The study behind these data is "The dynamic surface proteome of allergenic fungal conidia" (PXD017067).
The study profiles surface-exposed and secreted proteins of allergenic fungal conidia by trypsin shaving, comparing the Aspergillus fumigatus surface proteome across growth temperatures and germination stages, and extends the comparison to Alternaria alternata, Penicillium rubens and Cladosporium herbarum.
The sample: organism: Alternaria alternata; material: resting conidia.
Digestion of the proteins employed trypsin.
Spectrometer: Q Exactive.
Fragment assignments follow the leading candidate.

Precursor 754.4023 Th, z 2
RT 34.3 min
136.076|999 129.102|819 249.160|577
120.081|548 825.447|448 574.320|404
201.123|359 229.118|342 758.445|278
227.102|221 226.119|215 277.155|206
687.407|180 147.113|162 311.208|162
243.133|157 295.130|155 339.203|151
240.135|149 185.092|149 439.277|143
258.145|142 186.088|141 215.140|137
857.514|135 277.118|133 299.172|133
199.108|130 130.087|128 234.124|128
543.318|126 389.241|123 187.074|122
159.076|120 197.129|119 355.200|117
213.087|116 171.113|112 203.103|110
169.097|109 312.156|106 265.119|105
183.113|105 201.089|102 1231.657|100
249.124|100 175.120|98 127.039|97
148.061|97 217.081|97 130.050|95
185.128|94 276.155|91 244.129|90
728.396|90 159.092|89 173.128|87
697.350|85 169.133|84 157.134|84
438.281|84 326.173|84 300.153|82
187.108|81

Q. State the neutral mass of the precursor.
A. Neutral mass: 1506.790 Da; formula: (m/z − 1.00728) × 2.

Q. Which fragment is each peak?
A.
- 147.113: y1 +K
- 276.155: y2 +E
- 389.241: y3 +L
- 574.320: y5 +GQ
- 687.407: y6 +I
- 758.445: y7 +A
- 857.514: y8 +V
- 1231.657: y12
- 277.155: b2 +IY
- 129.102: y1-H2O
- 130.087: y1-NH3
- 258.145: y2-H2O
- 249.160: a2
- 299.172: internal IGQ
- 136.076: immonium Y

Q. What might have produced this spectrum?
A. IYTGSEVAIGQLEK
Est. probability: 0.99
Could also be: none in contention

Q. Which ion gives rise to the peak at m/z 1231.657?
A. What appears at m/z 1231.657 is y12, namely the last 12 residues (TGSEVAIGQLEK), charge 1+.

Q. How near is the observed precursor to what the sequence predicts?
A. The calculated value is m/z 754.4038, and the resulting error is -1.9 ppm.